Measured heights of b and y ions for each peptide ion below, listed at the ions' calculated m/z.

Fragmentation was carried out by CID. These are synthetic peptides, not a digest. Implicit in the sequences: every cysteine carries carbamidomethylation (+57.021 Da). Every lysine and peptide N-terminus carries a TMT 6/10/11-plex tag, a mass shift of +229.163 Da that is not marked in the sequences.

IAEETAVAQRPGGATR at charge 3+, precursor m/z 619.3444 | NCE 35
175.119   28 y1
231.127   14 y5 2+
279.653   28 y6 2+
343.254   208 b1
357.704   28 y7 2+
404.225   56 y4
414.291   194 b2
421.733   42 y8 2+
457.252   42 y9 2+
461.247   69 y5
506.786   42 y10 2+
542.305   69 y11 2+
543.334   292 b3
558.299   1000 y6
592.828   556 y12 2+
649.867   375 b10 2+
657.350   236 y13 2+
672.377   361 b4
698.393   56 b11 2+
721.871   208 y14 2+
726.904   42 b12 2+
755.415   194 b13 2+
757.390   667 y15 2+
773.424   181 b5
790.933   111 b14 2+
841.457   806 b15 2+
842.459   208 y8
844.461   528 b6
913.496   14 y9
943.530   236 b7
1014.567   97 b8
1142.625   42 b9